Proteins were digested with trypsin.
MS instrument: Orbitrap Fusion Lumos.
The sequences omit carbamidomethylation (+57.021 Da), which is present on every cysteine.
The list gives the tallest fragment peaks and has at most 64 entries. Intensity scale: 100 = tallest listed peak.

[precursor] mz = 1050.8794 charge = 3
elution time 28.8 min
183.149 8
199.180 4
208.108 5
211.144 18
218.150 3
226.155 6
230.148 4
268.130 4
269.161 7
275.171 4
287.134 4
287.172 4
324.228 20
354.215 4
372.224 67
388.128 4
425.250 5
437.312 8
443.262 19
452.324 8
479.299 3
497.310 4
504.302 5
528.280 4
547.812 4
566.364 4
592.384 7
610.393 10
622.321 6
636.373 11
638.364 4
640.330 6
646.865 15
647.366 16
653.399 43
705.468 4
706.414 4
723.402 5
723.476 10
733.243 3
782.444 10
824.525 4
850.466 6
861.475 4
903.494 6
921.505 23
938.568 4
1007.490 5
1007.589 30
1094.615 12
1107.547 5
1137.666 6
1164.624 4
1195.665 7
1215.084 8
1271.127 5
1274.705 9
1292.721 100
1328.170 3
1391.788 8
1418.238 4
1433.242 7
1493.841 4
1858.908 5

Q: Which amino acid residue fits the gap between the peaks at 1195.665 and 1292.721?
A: Gap: 97.056 | Match: proline (P) | Residue mass: 97.053

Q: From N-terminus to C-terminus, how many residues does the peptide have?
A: 31 amino acid residues.

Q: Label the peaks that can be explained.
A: 183.15 [int. PL-CO], 211.14 [int. PL], 218.15 [y2], 226.16 [int. KP], 230.15 [int. TK], 269.16 [b3-H2O], 275.17 [y3], 287.13 [int. TNA], 287.17 [b3], 324.23 [int. PLI], 354.22 [y4-H2O], 372.22 [y4], 437.31 [int. PLII], 443.26 [y5], 452.32 [int. KPLI], 479.30 [b5-H2O], 497.31 [b5], 504.30 [y10++], 547.81 [y11++], 592.38 [b6-H2O], 610.39 [b6], 636.37 [y7-NH3], 640.33 [int. PTSPKE], 646.87 [y13++], 647.37 [y13++ isotope], 653.40 [y7], 705.47 [b7-H2O], 723.48 [b7], 782.44 [y8], 824.53 [b8], 938.57 [b9], 1007.49 [y20++], 1007.59 [y10], 1094.62 [y11], 1137.67 [b11], 1195.67 [y12], 1271.13 [y25++], 1274.71 [y13-H2O], 1292.72 [y13], 1391.79 [y14], 1858.91 [b18]

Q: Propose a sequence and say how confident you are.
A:
1. GTKPLIITNAQGSCGCTVPTSPKEPIAPGAK	99%

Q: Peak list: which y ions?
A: y2, y3, y4, y5, y7, y8, y10, y11, y12, y13, y14, y20 and y25.